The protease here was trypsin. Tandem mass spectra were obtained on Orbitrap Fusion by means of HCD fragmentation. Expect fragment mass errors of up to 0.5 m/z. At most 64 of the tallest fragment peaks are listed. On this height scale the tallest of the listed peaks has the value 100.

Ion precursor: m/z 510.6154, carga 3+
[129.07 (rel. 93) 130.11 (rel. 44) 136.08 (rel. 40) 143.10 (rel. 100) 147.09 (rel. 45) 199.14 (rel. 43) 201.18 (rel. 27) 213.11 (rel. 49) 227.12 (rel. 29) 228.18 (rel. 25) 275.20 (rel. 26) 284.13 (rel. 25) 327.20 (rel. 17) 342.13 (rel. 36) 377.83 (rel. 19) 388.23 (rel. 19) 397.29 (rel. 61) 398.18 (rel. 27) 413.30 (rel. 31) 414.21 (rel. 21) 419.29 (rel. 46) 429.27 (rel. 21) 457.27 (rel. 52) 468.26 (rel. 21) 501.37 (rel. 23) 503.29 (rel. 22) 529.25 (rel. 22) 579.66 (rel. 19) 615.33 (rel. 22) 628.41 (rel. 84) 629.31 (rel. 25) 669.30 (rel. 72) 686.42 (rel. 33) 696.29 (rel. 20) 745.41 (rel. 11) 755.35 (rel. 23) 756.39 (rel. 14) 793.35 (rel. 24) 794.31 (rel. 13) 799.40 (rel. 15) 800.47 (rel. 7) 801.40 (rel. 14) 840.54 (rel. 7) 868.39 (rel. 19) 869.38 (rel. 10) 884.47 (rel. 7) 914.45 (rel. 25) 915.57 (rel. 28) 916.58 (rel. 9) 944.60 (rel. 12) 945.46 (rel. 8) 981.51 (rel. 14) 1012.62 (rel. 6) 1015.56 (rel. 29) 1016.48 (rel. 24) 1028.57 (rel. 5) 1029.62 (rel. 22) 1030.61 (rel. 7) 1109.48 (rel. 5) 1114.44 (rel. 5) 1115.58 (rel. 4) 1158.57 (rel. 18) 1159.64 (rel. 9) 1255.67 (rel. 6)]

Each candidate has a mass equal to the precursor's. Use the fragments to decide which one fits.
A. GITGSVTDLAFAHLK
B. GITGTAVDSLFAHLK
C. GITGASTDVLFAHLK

Option A, GITGSVTDLAFAHLK. In terms of matched b and y ions, the counts are 13 for A, 9 for B and 8 for C.

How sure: 99%
Peaks accounted for: 147.09 (y1 +K) | 397.29 (y3 +HL) | 199.14 (y3++) | 468.26 (y4 +A) | 615.33 (y5 +F) | 686.42 (y6 +A) | 799.40 (y7 +L) | 914.45 (y8 +D) | 1015.56 (y9 +T) | 915.57 (b10) | 129.07 (y1-H2O) | 143.10 (a2) | 388.23 (a5) | 800.47 (y7 isotope) | 916.58 (b10 isotope) | 1016.48 (y9 isotope)